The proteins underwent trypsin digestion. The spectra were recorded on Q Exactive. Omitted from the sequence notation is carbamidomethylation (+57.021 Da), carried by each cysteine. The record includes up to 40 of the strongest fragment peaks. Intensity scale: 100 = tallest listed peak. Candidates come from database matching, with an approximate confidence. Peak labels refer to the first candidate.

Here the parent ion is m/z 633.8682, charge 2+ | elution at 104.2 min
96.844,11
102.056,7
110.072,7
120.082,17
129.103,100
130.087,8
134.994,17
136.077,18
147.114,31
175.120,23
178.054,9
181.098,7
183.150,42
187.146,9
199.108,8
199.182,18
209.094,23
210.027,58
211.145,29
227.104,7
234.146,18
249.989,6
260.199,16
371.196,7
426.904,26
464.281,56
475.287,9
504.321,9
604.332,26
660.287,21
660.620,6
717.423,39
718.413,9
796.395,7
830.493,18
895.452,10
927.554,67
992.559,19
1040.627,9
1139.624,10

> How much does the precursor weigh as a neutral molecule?
Applying (m/z − 1.00728) × 2 yields 1265.722 Da.

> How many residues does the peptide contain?
Residue count: 11.

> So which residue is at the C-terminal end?
Residue: lysine (K).

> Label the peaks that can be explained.
102.056 a1; 129.103 y1-H2O; 130.087 y1-NH3; 147.114 y1; 199.108 a2; 209.094 b2-H2O; 227.104 b2; 234.146 y2; 371.196 int IEQ; 464.281 y8 2+; 475.287 y4; 604.332 y5; 717.423 y6; 830.493 y7; 927.554 y8; 1040.627 y9

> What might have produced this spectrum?
EPLPLIEQLSK
Est. probability: 99%

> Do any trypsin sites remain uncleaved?
Missed cleavages: none.